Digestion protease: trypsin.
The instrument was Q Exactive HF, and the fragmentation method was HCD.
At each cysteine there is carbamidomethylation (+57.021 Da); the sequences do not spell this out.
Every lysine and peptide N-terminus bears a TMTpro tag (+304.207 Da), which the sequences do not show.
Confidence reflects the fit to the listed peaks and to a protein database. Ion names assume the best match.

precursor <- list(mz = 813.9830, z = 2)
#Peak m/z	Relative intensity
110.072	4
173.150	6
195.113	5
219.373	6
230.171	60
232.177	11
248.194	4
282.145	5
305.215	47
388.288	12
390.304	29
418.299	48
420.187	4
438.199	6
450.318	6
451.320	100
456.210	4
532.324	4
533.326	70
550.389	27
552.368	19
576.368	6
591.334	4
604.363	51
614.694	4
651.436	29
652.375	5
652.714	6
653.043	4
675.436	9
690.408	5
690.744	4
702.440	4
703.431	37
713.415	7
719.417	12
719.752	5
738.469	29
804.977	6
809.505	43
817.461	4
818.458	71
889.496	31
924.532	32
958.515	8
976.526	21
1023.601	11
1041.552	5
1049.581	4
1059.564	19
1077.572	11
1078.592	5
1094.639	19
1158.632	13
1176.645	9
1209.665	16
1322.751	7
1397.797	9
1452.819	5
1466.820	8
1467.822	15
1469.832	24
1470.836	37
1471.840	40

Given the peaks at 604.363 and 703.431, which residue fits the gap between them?
The observed gap, 99.068, agrees with the residue mass of valine (V), 99.068.

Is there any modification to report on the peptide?
No, there is none to report.

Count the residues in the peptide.
A total of 10 residues.

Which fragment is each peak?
{"305.215": "tag ion", "390.304": "a1+", "418.299": "b1+", "451.320": "y1+", "533.326": "b2+", "550.389": "y2+", "576.368": "a3+", "604.363": "b3+", "651.436": "y3+", "675.436": "a4+", "703.431": "b4+", "738.469": "y4+", "804.977": "precursor-H2O++", "809.505": "y5+", "818.458": "b5+", "889.496": "b6+", "924.532": "y6+", "958.515": "b7-H2O+", "976.526": "b7+", "1023.601": "y7+", "1049.581": "a8+", "1059.564": "b8-H2O+", "1077.572": "b8+", "1094.639": "y8+", "1158.632": "b9-H2O+", "1176.645": "b9+", "1209.665": "y9+"}

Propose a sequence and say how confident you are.
IDAVDASTVK
Conf.: 99%

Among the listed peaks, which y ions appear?
y1, y2, y3, y4, y5, y6, y7, y8 and y9.

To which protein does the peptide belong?
Probable mitochondrial-processing peptidase subunit beta, mitochondrial (MPPbeta, Q42290), residues 484 to 493; the same sequence is also encoded elsewhere (other genes: 1).

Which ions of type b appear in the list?
b1, b2, b3, b4, b5, b6, b7, b8 and b9.

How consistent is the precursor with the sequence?
The m/z should be 813.9815 in theory, so the error is +1.8 ppm.